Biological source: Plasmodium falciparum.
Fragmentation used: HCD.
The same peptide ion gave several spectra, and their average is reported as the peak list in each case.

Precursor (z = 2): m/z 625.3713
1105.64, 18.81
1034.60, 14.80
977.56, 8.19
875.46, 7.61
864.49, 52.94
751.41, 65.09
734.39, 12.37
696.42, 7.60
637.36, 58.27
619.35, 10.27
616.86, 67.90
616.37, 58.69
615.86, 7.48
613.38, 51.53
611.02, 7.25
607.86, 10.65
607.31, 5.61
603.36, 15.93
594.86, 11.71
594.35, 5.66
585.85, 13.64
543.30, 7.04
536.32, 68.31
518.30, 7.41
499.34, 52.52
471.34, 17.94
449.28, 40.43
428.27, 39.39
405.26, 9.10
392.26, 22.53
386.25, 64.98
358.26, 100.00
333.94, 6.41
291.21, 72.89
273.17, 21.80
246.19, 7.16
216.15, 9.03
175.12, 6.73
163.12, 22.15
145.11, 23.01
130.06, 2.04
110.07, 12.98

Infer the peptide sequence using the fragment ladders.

Since the precursor at m/z 625.3713 has charge 2+, its neutral mass is 1248.728 Da.

y ladder, read from the C-terminal end, beginning with water plus a proton (19.018):
y1 291.21: +272.19 = K(+144.10)
y2 392.26: +101.05 = T
y3 449.28: +57.02 = G
y4 536.32: +87.04 = S
y5 637.36: +101.04 = T
y6 751.41: +114.05 = N
y7 864.49: +113.08 = L/I
y9 1034.60: +170.11 = a gap that could be A + V, or G + L/I
Mass difference, last y ion to MH+: 215.14 = A with the terminal +144.10

b series from the N-terminal end, starting value H+ (1.007):
b1 216.15: +215.14 = A with the terminal +144.10
b2 273.17: +57.02 = G
b3 386.25: +113.08 = L/I
b4 499.34: +113.09 = L/I
b5 613.38: +114.04 = N

The spectrum matches (itraq4)-AGLLNTSGTK(itraq4), whose calculated mass is 1248.728 Da. Telling L from I takes more than these masses.

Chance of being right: 0.99
What each peak is: 145.11 (cleaved tag) | 216.15 (b1) | 273.17 (b2) | 291.21 (y1) | 358.26 (a3) | 386.25 (b3) | 392.26 (y2) | 449.28 (y3) | 471.34 (a4) | 499.34 (b4) | 518.30 (y4-H2O) | 536.32 (y4) | 613.38 (b5) | 616.37 (p-H2O++) | 616.86 (p-NH3++) | 619.35 (y5-H2O) | 637.36 (y5) | 696.42 (b6-H2O) | 734.39 (y6-NH3) | 751.41 (y6) | 864.49 (y7) | 1034.60 (y9)